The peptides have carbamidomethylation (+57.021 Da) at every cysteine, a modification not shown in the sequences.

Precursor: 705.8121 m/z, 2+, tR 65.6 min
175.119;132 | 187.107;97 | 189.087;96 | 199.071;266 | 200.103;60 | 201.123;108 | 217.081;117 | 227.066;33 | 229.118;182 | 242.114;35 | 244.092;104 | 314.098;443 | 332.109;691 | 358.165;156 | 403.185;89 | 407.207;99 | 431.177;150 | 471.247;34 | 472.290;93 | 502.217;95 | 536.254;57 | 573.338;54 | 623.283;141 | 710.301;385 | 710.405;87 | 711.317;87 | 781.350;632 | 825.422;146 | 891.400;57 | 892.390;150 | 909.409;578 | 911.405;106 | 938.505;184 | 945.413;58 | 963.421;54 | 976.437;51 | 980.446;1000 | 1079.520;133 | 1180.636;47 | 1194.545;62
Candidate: DTDVAQASSEMTR
Confidence: 99%
Could also be: none
Modified residues: none; Theoretical neutral mass: 1409.6093 Da; Error: +0.3 ppm; Intensity explained: 71%; Cleavages seen: 9 of 12; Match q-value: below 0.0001; Neutral mass: 1409.610 Da
Fragment matches: 175.12 y1; 407.21 y3; 536.25 y4; 623.28 y5; 781.35 y7; 909.41 y8; 980.45 y9; 1079.52 y10; 1194.55 y11; 217.08 b2; 332.11 b3; 431.18 b4; 502.22 b5; 891.40 y8-H2O; 892.39 y8-NH3; 963.42 y9-NH3; 199.07 b2-H2O; 314.10 b3-H2O; 189.09 a2; 403.19 a4; 200.10 internal AQ

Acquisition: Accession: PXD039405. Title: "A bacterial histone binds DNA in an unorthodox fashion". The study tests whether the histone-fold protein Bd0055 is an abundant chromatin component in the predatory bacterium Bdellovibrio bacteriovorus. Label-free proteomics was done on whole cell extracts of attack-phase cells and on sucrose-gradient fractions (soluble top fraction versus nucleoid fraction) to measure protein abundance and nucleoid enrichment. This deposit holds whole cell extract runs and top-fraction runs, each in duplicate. Conditions of this sample: organism: Bdellovibrio bacteriovorus; material: cells; extract: whole cell extract; method: Q Exactive, HCD, 120 min gradient. Protease for the digest: trypsin. Fragmentation was done with HCD.